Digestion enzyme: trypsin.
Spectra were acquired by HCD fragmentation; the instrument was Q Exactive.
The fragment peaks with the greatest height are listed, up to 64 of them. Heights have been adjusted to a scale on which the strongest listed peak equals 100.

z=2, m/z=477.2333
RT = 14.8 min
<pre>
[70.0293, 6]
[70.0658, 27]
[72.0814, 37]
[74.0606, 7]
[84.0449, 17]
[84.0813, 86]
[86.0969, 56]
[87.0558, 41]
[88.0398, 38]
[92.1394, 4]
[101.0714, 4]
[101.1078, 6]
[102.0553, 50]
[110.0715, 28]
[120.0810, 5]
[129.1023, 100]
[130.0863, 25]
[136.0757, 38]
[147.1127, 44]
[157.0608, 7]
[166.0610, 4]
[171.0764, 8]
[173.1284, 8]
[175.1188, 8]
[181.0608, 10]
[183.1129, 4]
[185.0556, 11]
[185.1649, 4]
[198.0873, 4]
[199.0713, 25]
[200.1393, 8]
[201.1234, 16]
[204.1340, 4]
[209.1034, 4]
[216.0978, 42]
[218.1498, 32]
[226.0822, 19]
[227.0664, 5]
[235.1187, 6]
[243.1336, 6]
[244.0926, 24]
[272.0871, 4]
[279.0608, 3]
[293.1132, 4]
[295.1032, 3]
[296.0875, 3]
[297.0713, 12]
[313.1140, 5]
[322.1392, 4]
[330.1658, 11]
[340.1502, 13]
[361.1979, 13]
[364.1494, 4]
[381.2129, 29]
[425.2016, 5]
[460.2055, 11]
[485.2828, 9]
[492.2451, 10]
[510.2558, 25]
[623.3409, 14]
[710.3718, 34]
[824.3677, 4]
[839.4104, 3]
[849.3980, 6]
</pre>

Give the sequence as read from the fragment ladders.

The neutral mass of the precursor (m/z 477.2333, 2+) is 952.452 Da.

y ions in order from the C-terminus, measured from water plus a proton (19.018):
y1 147.1127: +128.0949 = K
y2 218.1498: +71.0371 = A
y3 381.2129: +163.0631 = Y
y4 510.2558: +129.0429 = E
y5 623.3409: +113.0851 = L/I
y6 710.3718: +87.0309 = S
y7 839.4104: +129.0386 = E
Subtracting the last y ion from MH+: 114.05 = N

For the matched peptide, NESIEYAK, the calculated mass is 952.450 Da. Caveat: nothing in these steps tells L from I.

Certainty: 0.99
Peak identities:
ion	m/z
y1	147.1127
y2	218.1498
y3	381.2129
y4	510.2558
y5	623.3409
y6	710.3718
y7	839.4104
b2	244.0926
y1-H2O	129.1023
y1-NH3	130.0863
y2-H2O	200.1393
y2-NH3	201.1234
y4-H2O	492.2451
b2-H2O	226.0822
b2-NH3	227.0664
b3-H2O	313.1140
a1	87.0558
a2	216.0978
internal-IE	243.1336
internal-EY	293.1132
internal-ESI	330.1658
internal-EYA	364.1494
Imm-E-H2O	84.0449
Imm-K-NH3	84.0813
Imm-L/I	86.0969
Imm-K	101.1078
Imm-E	102.0553
Imm-Y	136.0757